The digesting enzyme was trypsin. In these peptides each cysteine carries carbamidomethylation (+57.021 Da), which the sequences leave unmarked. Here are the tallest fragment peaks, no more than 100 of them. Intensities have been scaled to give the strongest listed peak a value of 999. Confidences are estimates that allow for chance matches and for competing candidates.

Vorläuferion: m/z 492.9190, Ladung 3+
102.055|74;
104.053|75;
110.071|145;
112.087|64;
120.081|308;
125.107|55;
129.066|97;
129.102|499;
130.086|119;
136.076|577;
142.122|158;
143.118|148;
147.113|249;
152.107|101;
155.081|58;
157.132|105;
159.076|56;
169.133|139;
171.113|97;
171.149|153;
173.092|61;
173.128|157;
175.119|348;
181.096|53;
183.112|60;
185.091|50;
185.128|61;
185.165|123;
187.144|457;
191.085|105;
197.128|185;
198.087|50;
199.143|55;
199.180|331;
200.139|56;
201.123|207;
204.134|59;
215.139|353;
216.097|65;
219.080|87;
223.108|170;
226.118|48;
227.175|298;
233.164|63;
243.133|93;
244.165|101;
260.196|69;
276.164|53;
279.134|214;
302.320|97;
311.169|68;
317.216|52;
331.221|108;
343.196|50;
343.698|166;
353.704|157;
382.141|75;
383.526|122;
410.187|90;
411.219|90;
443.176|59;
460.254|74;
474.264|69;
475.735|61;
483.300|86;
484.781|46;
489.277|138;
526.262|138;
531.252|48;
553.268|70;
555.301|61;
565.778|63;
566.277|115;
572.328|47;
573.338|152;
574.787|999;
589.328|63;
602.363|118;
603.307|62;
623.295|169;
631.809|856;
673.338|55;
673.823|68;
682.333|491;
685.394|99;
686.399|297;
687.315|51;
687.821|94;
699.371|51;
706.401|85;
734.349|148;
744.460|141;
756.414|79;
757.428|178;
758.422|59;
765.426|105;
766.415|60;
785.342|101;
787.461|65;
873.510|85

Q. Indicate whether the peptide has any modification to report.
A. No, none to report.

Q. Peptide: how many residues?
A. Peptide length = 12 residues.

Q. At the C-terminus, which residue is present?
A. R = arginine.

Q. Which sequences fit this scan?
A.
1) LTNPTEDVFERR: 99%

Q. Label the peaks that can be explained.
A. y1 at 175.12 | y2 at 331.22 | y5 at 706.40 | y5(2+) at 353.70 | y6(2+) at 411.22 | y7(2+) at 475.74 | y8(2+) at 526.26 | y9(2+) at 574.79 | y9(3+) at 383.53 | y10(2+) at 631.81 | y11(2+) at 682.33 | b2 at 215.14 | y9-H2O(2+) at 565.78 | y9-NH3(2+) at 566.28 | y10-NH3(2+) at 623.30 | y11-NH3(2+) at 673.82 | b2-H2O at 197.13 | b3-H2O at 311.17 | a2 at 187.14 | internal-PTED at 443.18 | E immonium at 102.06 | R-NH3 immonium at 112.09 | F immonium at 120.08